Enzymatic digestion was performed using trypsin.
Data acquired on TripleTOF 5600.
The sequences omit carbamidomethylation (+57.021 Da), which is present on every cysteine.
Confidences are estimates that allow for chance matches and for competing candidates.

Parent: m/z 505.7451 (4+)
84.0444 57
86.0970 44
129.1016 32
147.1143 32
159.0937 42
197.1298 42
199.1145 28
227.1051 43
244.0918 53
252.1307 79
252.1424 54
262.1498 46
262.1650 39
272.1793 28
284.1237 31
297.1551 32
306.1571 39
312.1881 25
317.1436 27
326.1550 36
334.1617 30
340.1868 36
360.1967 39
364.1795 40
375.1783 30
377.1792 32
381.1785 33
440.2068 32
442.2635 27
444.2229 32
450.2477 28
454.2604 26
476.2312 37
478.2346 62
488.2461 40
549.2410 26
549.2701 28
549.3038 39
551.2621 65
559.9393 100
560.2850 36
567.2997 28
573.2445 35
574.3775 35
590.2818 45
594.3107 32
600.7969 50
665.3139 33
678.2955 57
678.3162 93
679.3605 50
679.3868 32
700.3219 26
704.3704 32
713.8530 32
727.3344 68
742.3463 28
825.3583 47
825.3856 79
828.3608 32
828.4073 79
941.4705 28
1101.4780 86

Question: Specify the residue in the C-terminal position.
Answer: Lysine (K).

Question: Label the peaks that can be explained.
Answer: y(1) 147.1143; y(5) 590.2818; y(6) 727.3344; y(6)^2 364.1795; y(7) 828.4073; y(8) 941.4705; y(9) 1101.4780; y(9)^2 551.2621; y(10)^2 600.7969; y(11)^2 665.3139; y(12)^2 713.8530; y(12)^3 476.2312; y(13)^2 742.3463; y(15)^3 559.9393; b(2) 244.0918; b(4) 440.2068; b(6) 594.3107; y(1)-H2O 129.1016; y(4)-H2O 444.2229; y(5)-NH3 573.2445; internal GPE 284.1237; internal CIT 375.1783; internal PGPE 381.1785; internal PPGPE 478.2346; E-H2O immonium 84.0444; L/I immonium 86.0970

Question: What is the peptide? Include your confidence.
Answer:
* ENVPPGPEVCITHQEGEK | 0.99

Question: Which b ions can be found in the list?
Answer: b2, b4 and b6.